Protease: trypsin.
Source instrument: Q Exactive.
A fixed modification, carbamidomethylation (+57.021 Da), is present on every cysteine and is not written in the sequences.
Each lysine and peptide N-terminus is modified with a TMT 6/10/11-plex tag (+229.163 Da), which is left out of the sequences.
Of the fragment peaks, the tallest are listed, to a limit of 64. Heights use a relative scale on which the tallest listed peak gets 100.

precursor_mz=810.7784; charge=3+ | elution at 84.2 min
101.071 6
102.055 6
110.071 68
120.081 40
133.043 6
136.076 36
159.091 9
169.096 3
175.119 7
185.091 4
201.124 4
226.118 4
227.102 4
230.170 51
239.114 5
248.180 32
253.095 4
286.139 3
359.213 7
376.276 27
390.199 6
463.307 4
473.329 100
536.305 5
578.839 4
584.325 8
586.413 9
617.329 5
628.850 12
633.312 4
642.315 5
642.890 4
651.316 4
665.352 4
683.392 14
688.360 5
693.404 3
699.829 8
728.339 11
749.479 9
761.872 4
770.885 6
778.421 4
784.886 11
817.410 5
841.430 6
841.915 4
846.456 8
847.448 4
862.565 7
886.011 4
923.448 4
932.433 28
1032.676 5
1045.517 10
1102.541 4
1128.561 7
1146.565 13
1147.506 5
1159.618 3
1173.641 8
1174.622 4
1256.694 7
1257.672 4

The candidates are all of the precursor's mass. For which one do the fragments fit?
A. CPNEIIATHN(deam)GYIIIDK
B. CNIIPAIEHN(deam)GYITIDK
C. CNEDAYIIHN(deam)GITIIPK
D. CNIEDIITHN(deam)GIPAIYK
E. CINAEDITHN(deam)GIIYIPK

(E)
For the b and y ions, the match counts are 2 for A, 3 for B, 4 for C, 3 for D and 20 for E.

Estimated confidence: high
Fragment annotation:
mz,ion
102.055,imm E
110.071,imm H
133.043,imm C(cam)
136.076,imm Y
230.170,whole tag
239.114,int. TH
253.095,int. HN(deam)
286.139,int. N(deam)GI
376.276,y1
390.199,b1
473.329,y2
586.413,y3
617.329,b3
633.312,b9-H2O²⁺
642.315,b9²⁺
642.890,y9²⁺
688.360,b4
693.404,y10²⁺
699.829,b10²⁺
728.339,b11²⁺
749.479,y4
784.886,b12²⁺
817.410,b5
841.430,b13²⁺
862.565,y5
932.433,b6
1032.676,y7
1045.517,b7
1128.561,b8-H2O
1146.565,b8